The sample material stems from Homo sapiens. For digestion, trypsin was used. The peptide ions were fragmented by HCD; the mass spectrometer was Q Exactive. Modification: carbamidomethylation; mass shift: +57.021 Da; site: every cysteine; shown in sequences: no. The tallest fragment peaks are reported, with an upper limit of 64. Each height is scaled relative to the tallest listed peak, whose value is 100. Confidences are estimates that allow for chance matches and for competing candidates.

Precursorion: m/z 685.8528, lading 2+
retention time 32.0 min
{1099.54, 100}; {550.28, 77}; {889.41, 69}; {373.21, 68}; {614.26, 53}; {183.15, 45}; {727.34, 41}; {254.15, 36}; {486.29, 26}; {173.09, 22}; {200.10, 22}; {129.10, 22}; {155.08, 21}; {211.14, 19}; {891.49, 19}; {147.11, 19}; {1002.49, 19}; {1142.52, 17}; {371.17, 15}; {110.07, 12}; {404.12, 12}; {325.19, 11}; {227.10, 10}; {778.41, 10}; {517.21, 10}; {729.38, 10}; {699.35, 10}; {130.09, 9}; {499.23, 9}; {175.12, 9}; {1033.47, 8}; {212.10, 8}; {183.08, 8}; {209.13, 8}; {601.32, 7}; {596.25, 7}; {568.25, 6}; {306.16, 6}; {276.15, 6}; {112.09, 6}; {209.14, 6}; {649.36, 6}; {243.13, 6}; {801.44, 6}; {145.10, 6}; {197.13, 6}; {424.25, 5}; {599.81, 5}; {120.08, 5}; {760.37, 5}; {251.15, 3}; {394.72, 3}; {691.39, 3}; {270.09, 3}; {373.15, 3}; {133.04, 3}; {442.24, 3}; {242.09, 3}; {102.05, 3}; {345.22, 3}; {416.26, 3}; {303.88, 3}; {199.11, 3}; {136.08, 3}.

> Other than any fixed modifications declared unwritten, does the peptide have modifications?
No.

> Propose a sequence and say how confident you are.
ATVPICQDIPEK
Certainty: 0.99

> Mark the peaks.
mz,ion
1099.54,y9
550.28,y9++
889.41,y7
373.21,y3
614.26,int(PICQD)
183.15,int(PI-CO)
727.34,int(PICQDI)
254.15,b3-H2O
486.29,y4
173.09,b2
129.10,y1-H2O
155.08,b2-H2O
211.14,int(PI)
147.11,y1
1002.49,y8
371.17,int(PIC)
404.12,int(CQD)
227.10,int(PE)
517.21,int(ICQD)
729.38,y6
130.09,y1-NH3
499.23,int(PICQ)
601.32,y5
276.15,y2
145.10,a2
197.13,int(VP)
599.81,y10++
133.04,immonium C(cam)
102.05,immonium E
199.11,int(PE-CO)

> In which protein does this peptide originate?
Guanylate cyclase soluble subunit alpha-1 (GUCY1A1, Q02108), residues 42 to 53.

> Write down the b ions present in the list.
b2.

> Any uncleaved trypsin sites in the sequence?
No site was missed.